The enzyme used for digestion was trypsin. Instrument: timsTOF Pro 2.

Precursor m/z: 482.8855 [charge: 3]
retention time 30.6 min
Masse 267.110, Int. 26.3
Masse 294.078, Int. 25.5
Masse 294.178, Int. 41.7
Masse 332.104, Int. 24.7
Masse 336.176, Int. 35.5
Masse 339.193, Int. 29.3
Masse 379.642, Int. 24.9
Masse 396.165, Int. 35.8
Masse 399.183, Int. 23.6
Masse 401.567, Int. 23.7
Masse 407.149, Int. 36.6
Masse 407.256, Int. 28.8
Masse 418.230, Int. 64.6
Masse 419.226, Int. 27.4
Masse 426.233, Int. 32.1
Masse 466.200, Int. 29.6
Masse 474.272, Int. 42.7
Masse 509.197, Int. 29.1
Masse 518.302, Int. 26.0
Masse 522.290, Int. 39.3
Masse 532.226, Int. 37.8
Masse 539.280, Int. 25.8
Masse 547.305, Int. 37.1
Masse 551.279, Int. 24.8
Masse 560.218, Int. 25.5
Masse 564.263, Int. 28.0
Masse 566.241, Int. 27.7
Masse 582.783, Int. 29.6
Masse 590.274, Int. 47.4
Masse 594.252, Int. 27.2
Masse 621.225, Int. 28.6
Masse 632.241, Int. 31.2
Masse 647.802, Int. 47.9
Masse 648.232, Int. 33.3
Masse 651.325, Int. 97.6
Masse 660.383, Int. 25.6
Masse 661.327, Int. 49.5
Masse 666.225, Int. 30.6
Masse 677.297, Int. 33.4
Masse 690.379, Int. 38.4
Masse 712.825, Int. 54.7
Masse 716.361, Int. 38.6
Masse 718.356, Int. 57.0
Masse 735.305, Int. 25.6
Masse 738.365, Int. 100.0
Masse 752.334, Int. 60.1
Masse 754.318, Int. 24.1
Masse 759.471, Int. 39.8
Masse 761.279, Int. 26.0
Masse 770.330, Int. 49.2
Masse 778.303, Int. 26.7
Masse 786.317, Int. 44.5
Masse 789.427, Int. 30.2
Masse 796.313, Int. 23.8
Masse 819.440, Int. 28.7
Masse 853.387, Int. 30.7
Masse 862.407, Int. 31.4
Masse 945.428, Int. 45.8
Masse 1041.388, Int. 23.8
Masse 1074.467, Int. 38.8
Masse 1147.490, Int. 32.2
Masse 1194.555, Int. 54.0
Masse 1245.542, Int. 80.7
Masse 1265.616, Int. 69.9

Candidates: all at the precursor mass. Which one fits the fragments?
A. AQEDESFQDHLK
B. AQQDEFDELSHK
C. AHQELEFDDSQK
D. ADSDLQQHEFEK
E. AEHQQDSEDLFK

Candidate E. Count the b and y ions that match: 0 for A, 0 for B, 1 for C, 1 for D and 8 for E.

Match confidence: high
Explained peaks: y_2 at 294.18, y_3 at 407.26, b_4 at 466.20, y_4 at 522.29, b_5 at 594.25, y_5 at 651.33, y_6 at 738.37, b_7-H2O at 778.30, b_7 at 796.31, y_7 at 853.39